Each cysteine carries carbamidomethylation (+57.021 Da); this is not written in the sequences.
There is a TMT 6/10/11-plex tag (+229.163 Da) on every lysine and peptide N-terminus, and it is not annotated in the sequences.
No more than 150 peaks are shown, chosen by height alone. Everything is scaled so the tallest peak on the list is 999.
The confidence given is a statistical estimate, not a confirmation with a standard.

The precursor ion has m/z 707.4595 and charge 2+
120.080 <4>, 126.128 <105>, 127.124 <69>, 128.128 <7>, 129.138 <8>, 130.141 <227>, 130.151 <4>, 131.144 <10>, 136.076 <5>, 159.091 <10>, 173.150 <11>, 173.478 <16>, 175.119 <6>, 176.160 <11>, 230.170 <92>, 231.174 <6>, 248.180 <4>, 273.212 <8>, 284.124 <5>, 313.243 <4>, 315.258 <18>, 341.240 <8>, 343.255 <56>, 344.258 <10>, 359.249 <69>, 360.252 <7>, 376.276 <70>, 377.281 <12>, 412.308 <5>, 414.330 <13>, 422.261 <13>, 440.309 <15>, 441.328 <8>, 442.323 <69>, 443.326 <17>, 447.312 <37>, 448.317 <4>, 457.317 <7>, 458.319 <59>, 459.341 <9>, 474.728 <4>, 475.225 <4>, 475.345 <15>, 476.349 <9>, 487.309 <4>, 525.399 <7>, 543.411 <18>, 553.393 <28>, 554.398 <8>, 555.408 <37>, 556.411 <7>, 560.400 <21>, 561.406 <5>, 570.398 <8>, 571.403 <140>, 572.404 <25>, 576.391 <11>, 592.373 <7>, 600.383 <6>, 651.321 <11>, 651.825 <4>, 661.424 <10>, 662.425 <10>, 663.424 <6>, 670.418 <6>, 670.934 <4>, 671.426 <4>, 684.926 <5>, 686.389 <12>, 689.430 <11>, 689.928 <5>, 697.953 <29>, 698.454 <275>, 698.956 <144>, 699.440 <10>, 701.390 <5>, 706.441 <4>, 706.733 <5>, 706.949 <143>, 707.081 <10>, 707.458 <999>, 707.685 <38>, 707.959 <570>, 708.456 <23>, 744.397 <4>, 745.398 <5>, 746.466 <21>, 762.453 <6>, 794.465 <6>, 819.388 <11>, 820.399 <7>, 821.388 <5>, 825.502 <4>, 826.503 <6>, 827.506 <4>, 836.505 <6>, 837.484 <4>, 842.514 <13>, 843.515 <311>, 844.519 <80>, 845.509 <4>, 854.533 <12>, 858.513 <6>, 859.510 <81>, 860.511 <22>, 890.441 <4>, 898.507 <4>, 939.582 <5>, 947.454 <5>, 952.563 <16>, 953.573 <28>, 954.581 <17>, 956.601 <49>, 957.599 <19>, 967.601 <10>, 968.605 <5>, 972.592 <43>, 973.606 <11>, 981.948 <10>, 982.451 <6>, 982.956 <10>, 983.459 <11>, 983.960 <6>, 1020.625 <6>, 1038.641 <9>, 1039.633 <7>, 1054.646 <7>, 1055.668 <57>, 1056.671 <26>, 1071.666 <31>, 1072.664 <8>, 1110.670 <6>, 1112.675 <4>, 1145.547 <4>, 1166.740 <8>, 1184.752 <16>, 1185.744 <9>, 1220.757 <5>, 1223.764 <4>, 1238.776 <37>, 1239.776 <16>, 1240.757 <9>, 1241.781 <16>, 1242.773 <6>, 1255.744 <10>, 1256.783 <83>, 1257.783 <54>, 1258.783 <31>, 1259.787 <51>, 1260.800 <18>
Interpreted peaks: nothing assigned
Rank 1: no reliable match
Measured neutral mass: 1412.904 Da

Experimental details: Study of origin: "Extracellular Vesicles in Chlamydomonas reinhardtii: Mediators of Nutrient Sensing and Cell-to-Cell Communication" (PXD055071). This one is from Chlamydomonas reinhardtii. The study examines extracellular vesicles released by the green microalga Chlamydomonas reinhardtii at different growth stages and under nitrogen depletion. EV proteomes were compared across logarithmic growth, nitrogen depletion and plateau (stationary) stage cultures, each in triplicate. The sample: material: extracellular vesicles from culture medium. Proteolysis: trypsin. The instrument was Orbitrap Fusion, and the fragmentation method was HCD.